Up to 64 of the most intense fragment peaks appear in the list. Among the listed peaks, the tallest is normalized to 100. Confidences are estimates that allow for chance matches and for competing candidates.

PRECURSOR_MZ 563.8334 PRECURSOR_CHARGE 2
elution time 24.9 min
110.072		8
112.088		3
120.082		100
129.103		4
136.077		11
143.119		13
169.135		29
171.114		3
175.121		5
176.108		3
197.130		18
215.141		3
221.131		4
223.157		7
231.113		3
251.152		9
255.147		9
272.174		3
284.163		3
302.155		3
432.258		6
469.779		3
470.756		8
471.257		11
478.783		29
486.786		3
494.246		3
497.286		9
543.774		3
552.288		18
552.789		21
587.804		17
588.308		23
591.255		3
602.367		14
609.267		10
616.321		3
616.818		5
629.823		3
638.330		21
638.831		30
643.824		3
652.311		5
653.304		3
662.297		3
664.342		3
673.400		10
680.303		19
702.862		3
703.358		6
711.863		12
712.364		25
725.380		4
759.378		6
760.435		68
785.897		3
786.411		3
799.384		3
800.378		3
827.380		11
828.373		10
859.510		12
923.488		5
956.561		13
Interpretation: GIPVSAGISIGR
Assignment confidence: 90%
Alternative assignments: none in contention
Precursor error: +1.5 ppm
Explained intensity: 26%
Observed mass: 1125.652 Da
Residues the ladder does not order: G1-I2, G7-I8, S9-G11
Fragment matches:
175.121 y1
432.258 y4
602.367 y6
673.400 y7
760.435 y8
859.510 y9
956.561 y10
478.783 y10^2+
171.114 b2
469.779 y10-18^2+
143.119 a2
284.163 int(PVS)
112.088 Imm-R-17
Probably mixed in: HLAGDDAFFTAYGERTPGAPR, charge 4, m/z 563.03; its peaks: b2 251.152, y2 272.174, y5 497.286, b6 609.267, b7 680.303, b8 827.380

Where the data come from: The peptides come from proteins digested with trypsin. Instrument = Orbitrap Exploris 480; fragmentation = HCD.